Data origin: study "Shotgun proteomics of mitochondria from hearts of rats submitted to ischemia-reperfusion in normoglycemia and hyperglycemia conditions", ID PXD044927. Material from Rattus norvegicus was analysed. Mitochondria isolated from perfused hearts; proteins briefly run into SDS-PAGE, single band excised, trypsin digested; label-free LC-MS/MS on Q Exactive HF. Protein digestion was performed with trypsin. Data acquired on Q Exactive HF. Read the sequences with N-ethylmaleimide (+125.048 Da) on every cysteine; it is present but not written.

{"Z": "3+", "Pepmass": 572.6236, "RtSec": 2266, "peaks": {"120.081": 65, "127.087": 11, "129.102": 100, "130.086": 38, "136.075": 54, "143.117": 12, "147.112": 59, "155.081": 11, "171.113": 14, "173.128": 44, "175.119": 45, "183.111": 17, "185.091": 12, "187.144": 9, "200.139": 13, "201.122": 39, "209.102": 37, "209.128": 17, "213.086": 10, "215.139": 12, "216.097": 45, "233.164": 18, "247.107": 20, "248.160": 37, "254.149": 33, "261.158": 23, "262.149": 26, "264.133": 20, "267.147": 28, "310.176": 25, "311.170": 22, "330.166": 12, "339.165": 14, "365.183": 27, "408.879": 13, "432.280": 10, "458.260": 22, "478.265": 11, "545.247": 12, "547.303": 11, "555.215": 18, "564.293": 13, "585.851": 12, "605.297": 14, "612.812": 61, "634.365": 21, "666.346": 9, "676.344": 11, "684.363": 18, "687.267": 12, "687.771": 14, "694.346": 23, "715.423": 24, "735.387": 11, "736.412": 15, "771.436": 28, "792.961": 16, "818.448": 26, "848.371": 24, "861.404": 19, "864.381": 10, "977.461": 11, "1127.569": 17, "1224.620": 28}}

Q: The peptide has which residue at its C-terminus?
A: K (lysine).

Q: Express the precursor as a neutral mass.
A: 1714.849 Da; that is (m/z − 1.00728) times 3.

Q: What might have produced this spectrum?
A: LSQYPSENLHDAITK
How sure: 99%

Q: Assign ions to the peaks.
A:
y1-H2O	129.102
y1-NH3	130.086
imm Y	136.075
y1	147.112
a2	173.128
b2-H2O	183.111
b2	201.122
y2	248.160
b3-H2O	311.170
y4	432.280
y5	547.303
y10++	564.293
y11++	612.812
y6-H2O	666.346
y6	684.363
y12++	694.346
y10	1127.569
y11	1224.620

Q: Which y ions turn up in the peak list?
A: y1, y2, y4, y5, y6, y10, y11 and y12.

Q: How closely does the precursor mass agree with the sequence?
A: The theoretical value, m/z 572.6248, yields a relative error of -2.1 ppm.

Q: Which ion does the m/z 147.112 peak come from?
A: At m/z 147.112 the ion is y1, which denotes the last residue (K), charge 1+.